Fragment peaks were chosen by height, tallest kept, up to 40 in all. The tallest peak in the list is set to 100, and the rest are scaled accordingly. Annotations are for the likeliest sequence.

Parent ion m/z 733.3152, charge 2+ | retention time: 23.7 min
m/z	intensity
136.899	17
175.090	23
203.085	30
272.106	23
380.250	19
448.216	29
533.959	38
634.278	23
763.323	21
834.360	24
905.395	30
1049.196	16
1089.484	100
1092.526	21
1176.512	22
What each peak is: 448.216 = y4 | 634.278 = y6 | 763.323 = y7 | 834.360 = y8 | 905.395 = y9 | 1089.484 = y11 | 1176.512 = y12 | 203.085 = b2 | 272.106 = b3-H2O | 175.090 = a2
Interpretation: MASSPSAAEADGESR
Estimated confidence: 99%
PTMs: none; Chemical formula: C56H92N18O26S; Precursor error: +0.5 ppm; Matched intensity: 75%; Bond coverage: 8 of 14; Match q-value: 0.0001; Organism: Mus musculus; Neutral mass: 1464.616 Da

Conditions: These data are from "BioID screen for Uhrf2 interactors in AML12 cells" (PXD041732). Organism: Mus musculus. The sample: strain: AML12; material: hepatocyte cell line cells; genotype: doxycycline-inducible Uhrf2-BioID; treatment: doxycycline + MG-132; dose: doxycycline 10 ug/ml, MG-132 5 uM; medium: DMEM, 10% FBS, 1% penicillin/streptomycin, 50 uM biotin; extract: streptavidin pull-down of biotinylated proteins. Enzyme used for proteolysis: trypsin. For these measurements the instrument was Q Exactive HF.